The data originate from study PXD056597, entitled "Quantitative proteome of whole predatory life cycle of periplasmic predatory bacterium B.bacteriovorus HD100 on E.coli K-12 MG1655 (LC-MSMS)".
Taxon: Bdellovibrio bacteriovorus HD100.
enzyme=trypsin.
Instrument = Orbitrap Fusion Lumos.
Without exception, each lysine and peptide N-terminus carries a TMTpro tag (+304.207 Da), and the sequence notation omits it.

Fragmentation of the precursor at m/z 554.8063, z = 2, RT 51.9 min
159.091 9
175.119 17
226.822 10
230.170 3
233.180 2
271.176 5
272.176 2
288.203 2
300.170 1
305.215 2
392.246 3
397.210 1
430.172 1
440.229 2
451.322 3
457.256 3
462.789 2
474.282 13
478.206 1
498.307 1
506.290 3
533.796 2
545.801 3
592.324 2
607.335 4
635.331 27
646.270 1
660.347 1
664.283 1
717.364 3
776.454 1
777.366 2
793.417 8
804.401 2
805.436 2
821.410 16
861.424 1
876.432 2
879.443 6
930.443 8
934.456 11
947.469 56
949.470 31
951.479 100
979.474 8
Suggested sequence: SGGEWLR
P(correct): 99%
Alternatives: nothing close
Mass error: -1.5 ppm; Intensity explained: 32%; Backbone bonds with an ion: 6 of 6; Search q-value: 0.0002; Source protein: Bdellovibrio beta-sandwich domain-containing protein (Bd2715, Q6MJQ4); Protein positions: 160-166; Residues the ladder does not order: none
Annotation:
ion	m/z
imm W	159.091
y1	175.119
y2-NH3	271.176
y2	288.203
intact tag	305.215
b1	392.246
internal-GGEW	430.172
y3-NH3	457.256
y3	474.282
b3	506.290
prec-H2O++	545.801
a4	607.335
b4	635.331
y5	660.347
y6	717.364
a5	793.417
b5	821.410